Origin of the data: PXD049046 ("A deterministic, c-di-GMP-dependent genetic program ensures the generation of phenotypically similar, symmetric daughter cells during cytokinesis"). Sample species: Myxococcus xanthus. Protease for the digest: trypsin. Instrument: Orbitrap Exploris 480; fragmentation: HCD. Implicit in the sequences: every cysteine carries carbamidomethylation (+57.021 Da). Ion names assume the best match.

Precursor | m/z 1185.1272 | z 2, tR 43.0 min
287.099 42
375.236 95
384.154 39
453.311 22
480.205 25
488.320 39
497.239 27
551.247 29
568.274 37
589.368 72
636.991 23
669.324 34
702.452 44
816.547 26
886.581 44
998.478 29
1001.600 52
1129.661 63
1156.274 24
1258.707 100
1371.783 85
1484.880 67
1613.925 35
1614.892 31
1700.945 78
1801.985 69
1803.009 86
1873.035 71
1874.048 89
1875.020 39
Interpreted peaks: {"375.236": "y3 +SIR", "488.320": "y4 +L", "589.368": "y5 +T", "702.452": "y6 +L", "886.581": "y8 +AL", "1001.600": "y9 +D", "1129.661": "y10 +Q", "1258.707": "y11 +E", "1371.783": "y12 +L", "1484.880": "y13 +L", "1613.925": "y14 +E", "1700.945": "y15 +S", "1801.985": "y16 +T", "1873.035": "y17 +A", "287.099": "b3 +DGN", "384.154": "b4 +P", "497.239": "b5 +I", "568.274": "b6 +A", "669.324": "b7 +T", "998.478": "b10 +SEL", "480.205": "b5-17", "551.247": "b6-17", "1874.048": "y17 isotope"}
Candidates, best first: {"DGNPIATSELLEQDALLTLSIR": "99%"}
Molecular formula: C102H173N27O37; Calculated mass: 2368.2486 Da; Precursor mass error: -3.7 ppm; Bond coverage: 16 of 21; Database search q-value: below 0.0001; From protein: Type IV secretion protein Rhs (BHS09_27880, A0AAE6KUJ8); Position in protein: 47-68; Organism: Myxococcus xanthus; Neutral mass: 2368.240 Da